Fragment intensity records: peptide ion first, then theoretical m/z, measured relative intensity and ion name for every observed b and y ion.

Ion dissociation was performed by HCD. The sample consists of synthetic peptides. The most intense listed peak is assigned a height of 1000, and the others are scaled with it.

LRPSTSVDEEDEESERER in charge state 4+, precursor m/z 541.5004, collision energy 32
175.119 Th, 66 "y_1";
226.117 Th, 36 "y_5^3";
467.715 Th, 145 "y_7^2";
525.228 Th, 162 "y_8^2";
555.325 Th, 44 "b_5";
589.750 Th, 243 "y_9^2";
642.357 Th, 301 "b_6";
654.271 Th, 272 "y_10^2";
711.784 Th, 1000 "y_11^2";
761.319 Th, 128 "y_12^2";
804.835 Th, 83 "y_13^2";
856.452 Th, 75 "b_8"

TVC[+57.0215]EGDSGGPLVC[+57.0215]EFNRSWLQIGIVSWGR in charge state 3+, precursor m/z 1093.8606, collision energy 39
175.119 Th, 1000 "y_1";
201.123 Th, 753 "b_2";
232.140 Th, 157 "y_2";
361.154 Th, 253 "b_3";
418.220 Th, 182 "y_3";
505.252 Th, 503 "y_4";
604.320 Th, 355 "y_5";
774.426 Th, 734 "y_7";
887.510 Th, 385 "y_8";
909.992 Th, 328 "y_15^2";
974.513 Th, 185 "y_16^2";
1015.568 Th, 325 "y_9";
1054.528 Th, 313 "y_17^2";
1128.652 Th, 242 "y_10";
1209.131 Th, 217 "y_20^2";
1237.642 Th, 201 "y_21^2";
1309.668 Th, 362 "y_23^2";
1401.764 Th, 313 "y_12"

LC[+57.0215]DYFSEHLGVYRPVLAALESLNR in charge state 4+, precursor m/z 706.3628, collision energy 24
175.119 Th, 10 "y_1";
274.122 Th, 330 "b_2";
289.162 Th, 23 "y_2";
309.664 Th, 8 "y_5^2";
366.206 Th, 32 "y_6^2";
389.149 Th, 69 "b_3";
401.725 Th, 9 "y_7^2";
402.246 Th, 39 "y_3";
437.243 Th, 6 "y_8^2";
489.278 Th, 121 "y_4";
526.711 Th, 60 "b_8^2";
552.212 Th, 19 "b_4";
583.253 Th, 52 "b_9^2";
591.846 Th, 4 "y_11^2";
611.763 Th, 8 "b_10^2";
618.321 Th, 157 "y_5";
636.699 Th, 29 "y_17^3";
650.657 Th, 13 "b_16^3";
661.298 Th, 6 "b_11^2";
669.896 Th, 6 "y_12^2";
674.336 Th, 60 "b_17^3";
679.713 Th, 15 "y_18^3";
698.016 Th, 87 "b_18^3";
708.724 Th, 73 "y_19^3";
731.405 Th, 41 "y_6";
735.710 Th, 31 "b_19^3";
751.428 Th, 39 "y_13^2";
757.746 Th, 125 "y_20^3";
778.724 Th, 35 "b_20^3";
800.962 Th, 19 "y_14^2";
802.442 Th, 23 "y_7";
807.735 Th, 8 "b_21^3";
812.101 Th, 162 "y_21^3";
829.473 Th, 194 "y_15^2";
845.430 Th, 26 "b_22^3";
850.443 Th, 1000 "y_22^3";
873.479 Th, 16 "y_8";
886.015 Th, 60 "y_16^2";
903.787 Th, 411 "y_23^3";
915.355 Th, 5 "b_7";
918.941 Th, 5 "b_15^2";
954.544 Th, 17 "y_17^2";
975.483 Th, 13 "b_16^2";
1011.001 Th, 38 "b_17^2";
1019.066 Th, 9 "y_18^2";
1046.520 Th, 111 "b_18^2";
1052.414 Th, 6 "b_8";
1062.582 Th, 16 "y_19^2";
1103.062 Th, 27 "b_19^2";
1136.116 Th, 6 "y_20^2";
1167.583 Th, 5 "b_20^2";
1182.684 Th, 4 "y_11"

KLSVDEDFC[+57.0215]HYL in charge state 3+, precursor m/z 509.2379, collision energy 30
132.102 Th, 256 "y_1";
242.186 Th, 223 "b_2";
272.160 Th, 48 "b_5^2";
295.165 Th, 145 "y_2";
296.631 Th, 59 "y_4^2";
329.218 Th, 209 "b_3";
336.682 Th, 24 "b_6^2";
370.165 Th, 426 "y_5^2";
394.195 Th, 24 "b_7^2";
427.679 Th, 48 "y_6^2";
428.287 Th, 427 "b_4";
432.224 Th, 463 "y_3";
543.314 Th, 874 "b_5";
549.714 Th, 11 "y_8^2";
592.255 Th, 1000 "y_4";
616.274 Th, 120 "b_10^2";
672.356 Th, 307 "b_6";
739.323 Th, 489 "y_5";
787.383 Th, 832 "b_7";
854.350 Th, 293 "y_6";
934.452 Th, 43 "b_8";
983.393 Th, 33 "y_7";
1094.482 Th, 47 "b_9";
1098.420 Th, 17 "y_8";
1231.541 Th, 12 "b_10"

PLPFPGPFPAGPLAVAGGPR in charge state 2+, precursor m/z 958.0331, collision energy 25
175.119 Th, 22 "y_1";
211.144 Th, 93 "b_2";
272.172 Th, 6 "y_2";
308.197 Th, 77 "b_3";
329.193 Th, 6 "y_3";
386.215 Th, 25 "y_4";
455.265 Th, 177 "b_4";
457.252 Th, 18 "y_5";
531.806 Th, 11 "y_12^2";
552.318 Th, 25 "b_5";
556.320 Th, 7 "y_6";
609.340 Th, 36 "b_6";
627.357 Th, 6 "y_7";
653.867 Th, 18 "y_14^2";
682.378 Th, 12 "y_15^2";
730.904 Th, 877 "y_16^2";
804.438 Th, 31 "y_17^2";
837.494 Th, 16 "y_9";
852.965 Th, 664 "y_18^2";
853.461 Th, 1000 "b_8";
894.516 Th, 28 "y_10";
909.507 Th, 65 "y_19^2";
950.513 Th, 5 "b_9";
965.553 Th, 6 "y_11";
1021.551 Th, 9 "b_10";
1062.605 Th, 85 "y_12";
1306.727 Th, 37 "y_14";
1363.748 Th, 27 "y_15";
1460.801 Th, 177 "y_16";
1607.869 Th, 13 "y_17";
1704.922 Th, 7 "y_18"

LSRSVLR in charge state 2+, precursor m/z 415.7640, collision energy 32
175.119 Th, 1000 "y_1";
201.123 Th, 114 "b_2";
272.166 Th, 34 "b_5^2";
288.203 Th, 85 "y_2";
315.706 Th, 98 "y_5^2";
357.224 Th, 107 "b_3";
359.222 Th, 167 "y_6^2";
387.271 Th, 75 "y_3";
444.257 Th, 77 "b_4";
474.303 Th, 508 "y_4";
543.325 Th, 442 "b_5";
656.409 Th, 560 "b_6";
717.437 Th, 12 "y_6"

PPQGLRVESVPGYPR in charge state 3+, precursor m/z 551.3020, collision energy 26
175.119 Th, 46 "y_1";
195.113 Th, 72 "b_2";
272.172 Th, 24 "y_2";
295.158 Th, 345 "y_5^2";
323.171 Th, 34 "b_3";
325.193 Th, 41 "b_6^2";
344.692 Th, 13 "y_6^2";
374.727 Th, 13 "b_7^2";
435.235 Th, 14 "y_3";
439.248 Th, 86 "b_8^2";
482.764 Th, 53 "b_9^2";
492.257 Th, 37 "y_4";
493.277 Th, 16 "b_5";
532.298 Th, 277 "b_10^2";
589.309 Th, 429 "y_5";
636.857 Th, 19 "y_11^2";
665.367 Th, 191 "y_12^2";
729.397 Th, 296 "y_13^2";
775.410 Th, 47 "y_7";
777.923 Th, 1000 "y_14^2";
1063.589 Th, 32 "b_10"

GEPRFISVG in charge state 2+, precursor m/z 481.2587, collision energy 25
175.108 Th, 375 "y_2";
187.071 Th, 428 "b_2";
262.140 Th, 114 "y_3";
375.224 Th, 10 "y_4";
388.227 Th, 419 "y_7^2";
394.208 Th, 169 "b_7^2";
440.225 Th, 23 "b_4";
443.743 Th, 94 "b_8^2";
522.292 Th, 6 "y_5";
587.294 Th, 48 "b_5";
678.393 Th, 21 "y_6";
700.378 Th, 482 "b_6";
775.446 Th, 926 "y_7";
787.410 Th, 1000 "b_7";
886.478 Th, 47 "b_8"

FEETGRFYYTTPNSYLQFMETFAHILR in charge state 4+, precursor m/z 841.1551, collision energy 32
175.119 Th, 355 "y_1";
269.677 Th, 91 "y_4^2";
277.118 Th, 756 "b_2";
288.203 Th, 275 "y_2";
305.195 Th, 60 "y_5^2";
378.729 Th, 61 "y_6^2";
401.287 Th, 292 "y_3";
406.161 Th, 119 "b_3";
429.253 Th, 158 "y_7^2";
434.203 Th, 230 "b_7^2";
493.775 Th, 85 "y_8^2";
507.209 Th, 32 "b_4";
515.735 Th, 74 "b_8^2";
538.346 Th, 574 "y_4";
559.295 Th, 137 "y_9^2";
597.267 Th, 42 "b_9^2";
609.383 Th, 528 "y_5";
632.829 Th, 229 "y_10^2";
647.791 Th, 44 "b_10^2";
656.333 Th, 525 "y_16^3";
690.016 Th, 118 "y_17^3";
696.858 Th, 214 "y_11^2";
720.331 Th, 143 "b_6";
753.400 Th, 287 "y_12^2";
756.452 Th, 399 "y_6";
832.407 Th, 193 "y_20^3";
834.932 Th, 119 "y_13^2";
857.499 Th, 583 "y_7";
867.400 Th, 160 "b_7";
878.448 Th, 206 "y_14^2";
933.464 Th, 53 "y_22^3";
935.469 Th, 195 "y_15^2";
983.996 Th, 1000 "y_16^2";
986.542 Th, 627 "y_8";
1030.463 Th, 413 "b_8";
1034.520 Th, 157 "y_17^2";
1085.043 Th, 82 "y_18^2";
1117.582 Th, 679 "y_9";
1193.526 Th, 349 "b_9";
1264.651 Th, 746 "y_10";
1294.574 Th, 212 "b_10";
1392.709 Th, 430 "y_11";
1395.622 Th, 441 "b_11";
1505.793 Th, 211 "y_12";
1668.857 Th, 68 "y_13";
1755.889 Th, 57 "y_14"

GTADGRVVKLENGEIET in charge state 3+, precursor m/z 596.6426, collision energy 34
120.066 Th, 1000 "y_1";
159.076 Th, 178 "b_2";
230.114 Th, 11 "b_3";
249.108 Th, 40 "y_2";
345.140 Th, 34 "b_4";
442.751 Th, 13 "b_9^2";
499.293 Th, 74 "b_10^2";
558.263 Th, 97 "b_6";
563.814 Th, 63 "b_11^2";
620.836 Th, 113 "b_12^2";
649.347 Th, 96 "b_13^2";
657.331 Th, 144 "b_7";
713.868 Th, 326 "b_14^2";
756.400 Th, 654 "b_8";
770.410 Th, 116 "b_15^2";
834.931 Th, 48 "b_16^2";
884.495 Th, 176 "b_9";
997.579 Th, 78 "b_10";
1126.621 Th, 81 "b_11";
1240.664 Th, 18 "b_12";
1426.729 Th, 20 "b_14"

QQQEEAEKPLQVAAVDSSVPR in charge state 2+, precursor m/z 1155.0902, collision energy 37
175.119 Th, 68 "y_1";
257.124 Th, 197 "b_2";
272.172 Th, 158 "y_2";
385.183 Th, 44 "b_3";
458.272 Th, 34 "y_4";
545.304 Th, 708 "y_5";
660.331 Th, 122 "y_6";
733.920 Th, 40 "y_14^2";
759.400 Th, 59 "y_7";
830.437 Th, 124 "y_8";
901.474 Th, 198 "y_9";
1000.542 Th, 141 "y_10";
1128.601 Th, 78 "y_11";
1241.685 Th, 92 "y_12";
1338.738 Th, 1000 "y_13";
1466.833 Th, 130 "y_14";
1595.875 Th, 92 "y_15";
1666.912 Th, 72 "y_16"

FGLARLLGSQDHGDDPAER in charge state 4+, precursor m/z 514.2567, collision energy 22
175.119 Th, 18 "y_1";
205.097 Th, 110 "b_2";
273.163 Th, 15 "b_5^2";
318.181 Th, 21 "b_3";
386.247 Th, 37 "b_7^2";
432.567 Th, 23 "b_12^3";
472.251 Th, 97 "y_4";
528.258 Th, 40 "b_15^3";
555.936 Th, 33 "y_15^3";
579.615 Th, 296 "y_16^3";
613.755 Th, 12 "y_11^2";
617.310 Th, 552 "y_17^3";
627.303 Th, 13 "b_18^3";
636.317 Th, 1000 "y_18^3";
642.266 Th, 191 "y_12^2";
648.346 Th, 12 "b_12^2";
658.404 Th, 28 "b_6";
698.808 Th, 23 "y_13^2";
759.327 Th, 21 "y_7";
791.884 Th, 18 "b_15^2"

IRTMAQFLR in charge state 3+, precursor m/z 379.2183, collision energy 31
175.119 Th, 702 "y_1";
186.124 Th, 40 "b_3^2";
218.139 Th, 32 "y_3^2";
270.192 Th, 191 "b_2";
287.163 Th, 33 "b_5^2";
288.203 Th, 414 "y_2";
371.240 Th, 383 "b_3";
435.271 Th, 1000 "y_3";
502.281 Th, 624 "b_4";
511.782 Th, 58 "y_8^2";
563.330 Th, 406 "y_4";
573.318 Th, 487 "b_5";
634.367 Th, 143 "y_5";
701.376 Th, 152 "b_6"

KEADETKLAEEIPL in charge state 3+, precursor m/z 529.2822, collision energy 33
132.102 Th, 29 "y_1";
229.155 Th, 1000 "y_2";
258.145 Th, 13 "b_2";
329.182 Th, 16 "b_3";
342.239 Th, 5 "y_3";
401.701 Th, 4 "b_7^2";
444.209 Th, 27 "b_4";
458.243 Th, 9 "b_8^2";
493.761 Th, 16 "b_9^2";
558.283 Th, 34 "b_10^2";
573.251 Th, 23 "b_5";
622.804 Th, 105 "b_11^2";
674.299 Th, 41 "b_6";
679.346 Th, 56 "b_12^2";
729.372 Th, 4 "y_13^2";
802.394 Th, 27 "b_7";
915.478 Th, 23 "b_8";
986.515 Th, 11 "b_9";
1115.558 Th, 5 "b_10";
1244.600 Th, 13 "b_11"